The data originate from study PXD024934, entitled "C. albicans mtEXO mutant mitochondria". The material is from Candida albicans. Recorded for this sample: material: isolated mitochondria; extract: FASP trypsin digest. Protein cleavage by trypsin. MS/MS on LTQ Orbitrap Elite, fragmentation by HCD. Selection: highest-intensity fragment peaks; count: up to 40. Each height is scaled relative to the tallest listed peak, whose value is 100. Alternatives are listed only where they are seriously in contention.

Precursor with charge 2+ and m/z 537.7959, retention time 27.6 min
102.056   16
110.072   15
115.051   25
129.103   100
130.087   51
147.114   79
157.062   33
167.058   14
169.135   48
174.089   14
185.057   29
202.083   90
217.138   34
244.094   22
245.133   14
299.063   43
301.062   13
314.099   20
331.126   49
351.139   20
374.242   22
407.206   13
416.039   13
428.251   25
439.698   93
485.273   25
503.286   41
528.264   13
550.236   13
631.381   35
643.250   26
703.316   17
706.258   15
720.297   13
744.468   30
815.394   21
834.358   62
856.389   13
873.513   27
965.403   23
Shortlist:
#1 SNELKENIK, probability 0.99
Molecular formula: C45H79N13O17
Calculated monoisotopic mass: 1073.5717 Da
Explained intensity: 55%
Taxon: Candida albicans
Measured neutral mass: 1073.577 Da
Stretches of unproven order: S1-N2
Assignments:
102.056 → imm E
129.103 → y1-H2O
130.087 → y1-NH3
147.114 → y1
174.089 → a2
185.057 → b2-NH3
202.083 → b2
244.094 → int NE
314.099 → b3-NH3
331.126 → b3
374.242 → y3
428.251 → y7-H2O 2+
485.273 → y4-H2O
503.286 → y4
631.381 → y5
744.468 → y6
815.394 → b7
873.513 → y7